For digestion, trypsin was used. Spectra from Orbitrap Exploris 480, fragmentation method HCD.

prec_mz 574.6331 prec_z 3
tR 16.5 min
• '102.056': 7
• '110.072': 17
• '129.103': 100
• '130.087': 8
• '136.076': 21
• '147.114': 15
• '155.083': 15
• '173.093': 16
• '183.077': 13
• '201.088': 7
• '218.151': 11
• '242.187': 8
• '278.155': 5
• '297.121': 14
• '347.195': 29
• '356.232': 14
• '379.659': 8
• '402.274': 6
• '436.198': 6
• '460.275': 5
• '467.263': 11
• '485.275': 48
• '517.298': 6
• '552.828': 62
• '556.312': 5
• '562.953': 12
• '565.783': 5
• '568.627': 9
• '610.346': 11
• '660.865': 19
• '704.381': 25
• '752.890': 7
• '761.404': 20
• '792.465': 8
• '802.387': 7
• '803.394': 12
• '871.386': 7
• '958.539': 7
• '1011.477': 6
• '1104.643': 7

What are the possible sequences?
EANSTDPSKFKDALAK 99%

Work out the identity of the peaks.
102.06 a1
129.10 y1-H2O
130.09 y1-NH3
147.11 y1
173.09 a2
183.08 b2-H2O
201.09 b2
218.15 y2
297.12 b3-H2O
402.27 y4
517.30 y5
552.83 y10++
568.63 precursor-H2O+++
610.35 y11++
660.87 y12++
704.38 y13++
752.89 y14-NH3++
761.40 y14++
792.47 y7
1104.64 y10

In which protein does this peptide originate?
ABC transporter substrate-binding protein (GFC01_05365, A0A6N7IQ56, Desulfofundulus thermobenzoicus), residues 341 to 356.

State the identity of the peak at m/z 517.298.
At m/z 517.298 the ion is y5, which denotes the last 5 residues (DALAK), charge 1+.

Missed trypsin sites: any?
2 skipped, after K9 and K11.

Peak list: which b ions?
b2.